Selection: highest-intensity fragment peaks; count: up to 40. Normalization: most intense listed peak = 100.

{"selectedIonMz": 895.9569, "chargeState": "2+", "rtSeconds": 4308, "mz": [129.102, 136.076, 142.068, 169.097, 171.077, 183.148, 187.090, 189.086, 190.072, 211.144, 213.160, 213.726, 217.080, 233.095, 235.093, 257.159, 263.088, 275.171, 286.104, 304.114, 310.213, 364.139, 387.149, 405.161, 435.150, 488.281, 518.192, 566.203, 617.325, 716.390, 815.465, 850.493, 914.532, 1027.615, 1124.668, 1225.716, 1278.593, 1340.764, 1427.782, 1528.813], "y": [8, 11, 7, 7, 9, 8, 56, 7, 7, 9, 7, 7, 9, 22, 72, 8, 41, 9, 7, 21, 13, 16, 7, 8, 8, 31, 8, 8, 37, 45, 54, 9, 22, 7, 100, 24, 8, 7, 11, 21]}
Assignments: 129.102 is y1-H2O, 171.077 is int(TS-H2O), 183.148 is int(PL-CO), 189.086 is int(TS), 211.144 is int(PL), 213.160 is int(LV), 217.080 is int(DT), 233.095 is int(MT), 235.093 is a2, 257.159 is y2-H2O, 263.088 is b2, 275.171 is y2, 286.104 is int(TSD-H2O), 304.114 is int(TSD), 310.213 is int(PLV), 364.139 is b3, 405.161 is int(TSDT), 488.281 is y4, 566.203 is b5, 617.325 is y5, 716.390 is y6, 815.465 is y7, 914.532 is y8, 1027.615 is y9, 1124.668 is y10, 1225.716 is y11, 1340.764 is y12, 1427.782 is y13, 1528.813 is y14
Putative peptide: MMTSDTPLVVVENVQK 0.99
PTMs: none
Chemical formula: C76H131N19O26S2
Monoisotopic mass: 1789.8954 Da
Share of listed intensity explained: 83%
Cleavages seen: 12 of 15
Protein: ABC-type polar-amino-acid transporter (gluA, A0A4Y4B3Q7)
Residues the ladder does not order: N13-V14, Q15-K16

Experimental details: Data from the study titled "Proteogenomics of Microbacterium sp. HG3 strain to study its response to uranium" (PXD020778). The sample derives from Microbacterium sp. Experimental condition: strain: HG3. Digest: trypsin. Note that the instrument was Q Exactive HF.